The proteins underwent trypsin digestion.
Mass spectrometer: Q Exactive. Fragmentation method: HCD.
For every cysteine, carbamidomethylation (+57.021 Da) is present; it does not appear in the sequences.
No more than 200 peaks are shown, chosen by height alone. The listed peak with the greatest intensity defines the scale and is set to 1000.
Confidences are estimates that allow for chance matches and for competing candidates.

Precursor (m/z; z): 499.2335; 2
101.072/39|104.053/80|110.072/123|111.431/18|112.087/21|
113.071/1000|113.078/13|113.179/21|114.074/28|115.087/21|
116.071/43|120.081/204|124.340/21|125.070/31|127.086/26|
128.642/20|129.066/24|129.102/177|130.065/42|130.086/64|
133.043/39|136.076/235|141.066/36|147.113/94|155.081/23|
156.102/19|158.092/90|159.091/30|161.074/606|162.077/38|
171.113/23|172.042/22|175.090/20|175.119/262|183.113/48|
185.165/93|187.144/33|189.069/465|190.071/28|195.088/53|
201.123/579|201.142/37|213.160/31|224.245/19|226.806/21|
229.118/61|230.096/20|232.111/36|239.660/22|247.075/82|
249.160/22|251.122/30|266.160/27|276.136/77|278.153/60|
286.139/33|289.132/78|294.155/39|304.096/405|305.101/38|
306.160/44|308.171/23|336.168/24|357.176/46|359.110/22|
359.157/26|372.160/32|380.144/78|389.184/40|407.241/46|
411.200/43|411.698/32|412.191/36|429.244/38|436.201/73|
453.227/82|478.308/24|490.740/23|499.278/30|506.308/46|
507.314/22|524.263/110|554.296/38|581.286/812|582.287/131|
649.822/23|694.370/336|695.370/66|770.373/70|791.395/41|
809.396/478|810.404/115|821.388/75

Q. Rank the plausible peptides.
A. GMDLGAFMR
Assignment confidence: 99%

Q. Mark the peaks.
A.
internal GA-CO	101.07
immonium M	104.05
immonium R-NH3	112.09
immonium F	120.08
internal GA	129.07
y1-NH3+	158.09
a2+	161.07
a2+ isotope	162.08
internal LG	171.11
y1+	175.12
b2+	189.07
b2+ isotope	190.07
internal DL-CO	201.12
internal DL	229.12
internal MD	247.08
internal GAF	276.14
internal DLG	286.14
y2-NH3+	289.13
b3+	304.10
b3+ isotope	305.10
y2+	306.16
internal DLGA	357.18
y3-NH3+	436.20
y3+	453.23
y4+	524.26
y5+	581.29
y5+ isotope	582.29
y6+	694.37
y6+ isotope	695.37
y7+	809.40
y7+ isotope	810.40

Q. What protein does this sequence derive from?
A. Fibrinogen alpha chain isoform X1 (fga, A0A1S3SBW9), residues 453 to 461; it is shared, with other genes numbering 1.